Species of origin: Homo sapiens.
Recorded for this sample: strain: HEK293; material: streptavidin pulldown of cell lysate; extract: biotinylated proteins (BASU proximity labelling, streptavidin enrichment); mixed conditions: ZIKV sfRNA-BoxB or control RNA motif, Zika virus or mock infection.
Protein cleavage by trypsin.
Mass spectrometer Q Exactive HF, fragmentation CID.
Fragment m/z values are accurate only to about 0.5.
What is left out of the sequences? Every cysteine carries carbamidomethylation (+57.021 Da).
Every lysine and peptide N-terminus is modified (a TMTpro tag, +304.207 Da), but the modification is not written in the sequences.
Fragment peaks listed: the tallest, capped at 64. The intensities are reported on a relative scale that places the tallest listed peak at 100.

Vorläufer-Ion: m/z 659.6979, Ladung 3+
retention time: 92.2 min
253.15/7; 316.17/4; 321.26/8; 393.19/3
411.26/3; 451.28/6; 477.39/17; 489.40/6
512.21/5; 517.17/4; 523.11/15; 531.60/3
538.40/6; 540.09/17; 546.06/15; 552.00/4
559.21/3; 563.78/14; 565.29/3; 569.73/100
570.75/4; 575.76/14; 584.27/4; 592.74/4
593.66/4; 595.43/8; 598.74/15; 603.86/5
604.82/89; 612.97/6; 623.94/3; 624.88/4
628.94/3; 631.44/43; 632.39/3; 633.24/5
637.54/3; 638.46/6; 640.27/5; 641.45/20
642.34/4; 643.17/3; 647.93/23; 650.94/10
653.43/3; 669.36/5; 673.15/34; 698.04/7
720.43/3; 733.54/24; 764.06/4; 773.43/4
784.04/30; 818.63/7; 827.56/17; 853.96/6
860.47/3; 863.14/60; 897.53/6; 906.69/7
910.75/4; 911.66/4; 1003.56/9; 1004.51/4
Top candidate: KTDPSSLGATSASF, confident, 99%
PTMs: only the fixed ones
Chemical formula: C74[13C]14H143N17[15N]4O29
Calculated monoisotopic mass: 1976.0712 Da
Matched intensity: 38%
Cleavages seen: 9 of 13
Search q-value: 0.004
Source protein: Nuclear pore complex protein Nup50 (NUP50, Q9UKX7)
Protein positions: 258-271
Measured neutral mass: 1976.072 Da
Residues whose order the peaks leave open: K1-D3, P4-S5, S6-L7
Peaks accounted for:
253.15/7 <y2>; 316.17/4 <n/a>; 321.26/8 <n/a>; 393.19/3 <y4-H2O>
411.26/3 <y4>; 451.28/6 <n/a>; 477.39/17 <b3++>; 489.40/6 <n/a>
512.21/5 <y5>; 517.17/4 <n/a>; 523.11/15 <n/a>; 531.60/3 <n/a>
538.40/6 <n/a>; 540.09/17 <n/a>; 546.06/15 <n/a>; 552.00/4 <n/a>
559.21/3 <n/a>; 563.78/14 <n/a>; 565.29/3 <y6-H2O>; 569.73/100 <b5++>
570.75/4 <n/a>; 575.76/14 <n/a>; 584.27/4 <n/a>; 592.74/4 <n/a>
593.66/4 <n/a>; 595.43/8 <n/a>; 598.74/15 <n/a>; 603.86/5 <n/a>
604.82/89 <n/a>; 612.97/6 <n/a>; 623.94/3 <n/a>; 624.88/4 <n/a>
628.94/3 <n/a>; 631.44/43 <n/a>; 632.39/3 <n/a>; 633.24/5 <n/a>
637.54/3 <n/a>; 638.46/6 <n/a>; 640.27/5 <y7>; 641.45/20 <n/a>
642.34/4 <n/a>; 643.17/3 <n/a>; 647.93/23 <n/a>; 650.94/10 <n/a>
653.43/3 <n/a>; 669.36/5 <b7++>; 673.15/34 <n/a>; 698.04/7 <b8++>
720.43/3 <n/a>; 733.54/24 <b9++>; 764.06/4 <n/a>; 773.43/4 <n/a>
784.04/30 <b10++>; 818.63/7 <n/a>; 827.56/17 <b11++>; 853.96/6 <n/a>
860.47/3 <n/a>; 863.14/60 <b12++>; 897.53/6 <n/a>; 906.69/7 <b13++>
910.75/4 <n/a>; 911.66/4 <n/a>; 1003.56/9 <n/a>; 1004.51/4 <n/a>